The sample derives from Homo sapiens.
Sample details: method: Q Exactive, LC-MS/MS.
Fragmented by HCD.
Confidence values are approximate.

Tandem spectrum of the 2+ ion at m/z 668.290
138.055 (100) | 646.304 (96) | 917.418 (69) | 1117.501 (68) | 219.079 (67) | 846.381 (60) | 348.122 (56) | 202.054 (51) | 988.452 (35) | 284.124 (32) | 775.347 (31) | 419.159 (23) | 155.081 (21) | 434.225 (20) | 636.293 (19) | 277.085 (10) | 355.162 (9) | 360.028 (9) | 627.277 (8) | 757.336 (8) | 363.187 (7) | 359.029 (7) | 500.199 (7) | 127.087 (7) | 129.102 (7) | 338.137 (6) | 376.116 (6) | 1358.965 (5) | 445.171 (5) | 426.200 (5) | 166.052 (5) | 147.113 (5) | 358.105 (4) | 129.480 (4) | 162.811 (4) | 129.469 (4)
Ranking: {"AM[Oxidation]EAAAEPDASEK": "high, 99%"}
Formula: C53H86N14O24S; Theoretical neutral mass: 1334.5660 Da; Matched intensity: 74%; Cleavages seen: 9 of 12; Source protein: Heterogeneous nuclear ribonucleoprotein U-like protein 2 (HNRNPUL2, Q1KMD3); Species: Homo sapiens; Order not fixed by the main ion series: A1-M2, P8-D9, S11-E12
Assignments: 129.102 = y1-H2O, 147.113 = y1, 155.081 = b2-CH4SO, 219.079 = b2, 277.085 = int. M[Oxidation]E, 284.124 = b3-CH4SO, 348.122 = b3, 355.162 = b4-CH4SO, 363.187 = y3, 419.159 = b4, 426.200 = b5-CH4SO, 434.225 = y4, 500.199 = int. PDASE, 636.293 = p-CH4SO²⁺, 646.304 = y6, 757.336 = y7-H2O, 775.347 = y7, 846.381 = y8, 917.418 = y9, 988.452 = y10, 1117.501 = y11